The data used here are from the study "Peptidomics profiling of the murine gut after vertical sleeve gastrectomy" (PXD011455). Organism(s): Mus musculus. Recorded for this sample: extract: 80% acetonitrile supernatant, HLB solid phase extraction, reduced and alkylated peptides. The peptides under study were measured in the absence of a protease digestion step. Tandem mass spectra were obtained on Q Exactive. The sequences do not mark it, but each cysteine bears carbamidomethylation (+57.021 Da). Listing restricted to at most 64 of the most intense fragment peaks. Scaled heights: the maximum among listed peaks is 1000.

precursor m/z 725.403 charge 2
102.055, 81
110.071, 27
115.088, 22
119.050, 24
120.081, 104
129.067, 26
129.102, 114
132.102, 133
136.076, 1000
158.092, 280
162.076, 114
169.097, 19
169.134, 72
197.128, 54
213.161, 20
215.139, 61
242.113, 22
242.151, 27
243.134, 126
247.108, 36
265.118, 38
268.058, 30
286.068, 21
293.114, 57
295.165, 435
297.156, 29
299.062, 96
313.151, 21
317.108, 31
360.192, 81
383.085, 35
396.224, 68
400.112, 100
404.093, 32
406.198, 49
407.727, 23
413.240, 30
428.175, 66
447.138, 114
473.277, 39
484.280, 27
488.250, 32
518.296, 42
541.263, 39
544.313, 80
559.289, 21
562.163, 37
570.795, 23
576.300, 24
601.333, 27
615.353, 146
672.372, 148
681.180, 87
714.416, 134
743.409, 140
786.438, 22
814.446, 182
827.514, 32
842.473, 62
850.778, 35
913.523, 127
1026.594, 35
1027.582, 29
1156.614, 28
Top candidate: AGAPVYLAAVLEYL
Estimated probability: 99%
Formula: C70H108N14O19; Calculated mass: 1448.7915 Da; Explained intensity: 63%; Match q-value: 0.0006
Peak assignments:
Imm-E: 102.055
b(2): 129.067
y(1): 132.102
Imm-Y: 136.076
internal AP: 169.097
internal PV-CO: 169.134
internal PV: 197.128
internal VL: 213.161
internal LE-CO: 215.139
internal AAV: 242.151
internal LE: 243.134
internal EY-CO: 265.118
internal EY: 293.114
y(2): 295.165
b(4): 297.156
internal PVY: 360.192
b(5): 396.224
y(3)-H2O: 406.198
internal AVLE: 413.240
internal PVYL: 473.277
internal PVYLA: 544.313
b(6): 559.289
internal PVYLAA: 615.353
b(7): 672.372
b(8): 743.409
b(9): 814.446
b(10): 913.523
b(11): 1026.594